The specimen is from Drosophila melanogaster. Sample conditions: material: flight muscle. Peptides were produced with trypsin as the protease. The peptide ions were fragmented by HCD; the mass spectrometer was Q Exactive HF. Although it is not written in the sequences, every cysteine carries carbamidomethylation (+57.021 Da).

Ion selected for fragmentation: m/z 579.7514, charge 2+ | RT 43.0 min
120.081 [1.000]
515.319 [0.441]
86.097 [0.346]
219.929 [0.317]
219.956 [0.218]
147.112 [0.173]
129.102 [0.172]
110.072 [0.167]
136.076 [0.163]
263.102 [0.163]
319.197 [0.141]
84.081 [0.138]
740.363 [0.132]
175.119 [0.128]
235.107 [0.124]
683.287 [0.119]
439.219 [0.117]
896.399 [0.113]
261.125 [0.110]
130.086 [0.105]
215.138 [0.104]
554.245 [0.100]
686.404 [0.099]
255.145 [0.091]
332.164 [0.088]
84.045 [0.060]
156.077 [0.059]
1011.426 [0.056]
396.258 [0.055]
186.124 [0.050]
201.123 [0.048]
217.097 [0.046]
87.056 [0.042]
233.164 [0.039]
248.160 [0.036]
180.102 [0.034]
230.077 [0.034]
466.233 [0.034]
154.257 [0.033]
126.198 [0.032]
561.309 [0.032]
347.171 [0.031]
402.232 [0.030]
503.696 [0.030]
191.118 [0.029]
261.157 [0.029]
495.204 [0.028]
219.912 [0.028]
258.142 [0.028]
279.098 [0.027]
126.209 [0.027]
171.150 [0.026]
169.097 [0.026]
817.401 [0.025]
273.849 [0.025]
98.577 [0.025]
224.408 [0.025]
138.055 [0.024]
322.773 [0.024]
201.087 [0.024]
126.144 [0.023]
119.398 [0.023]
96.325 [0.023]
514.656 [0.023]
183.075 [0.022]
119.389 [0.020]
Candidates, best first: {"FDNVEDYEK": 0.99}
Mods: none | Formula: C51H71N11O20 | Monoisotopic mass: 1157.4877 Da | Mass error: +0.5 ppm | Backbone bonds with an ion: 6 of 8 | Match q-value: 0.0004
Assigned peaks:
- immonium F, 120.08
- y1, 147.11
- y1-18, 129.10
- immonium Y, 136.08
- b2, 263.10
- immonium K-17, 84.08
- a2, 235.11
- y5, 683.29
- y3, 439.22
- y7, 896.40
- y1-17, 130.09
- y4, 554.25
- immonium E-18, 84.05
- y8, 1011.43
- immonium N, 87.06
- y2-18, 258.14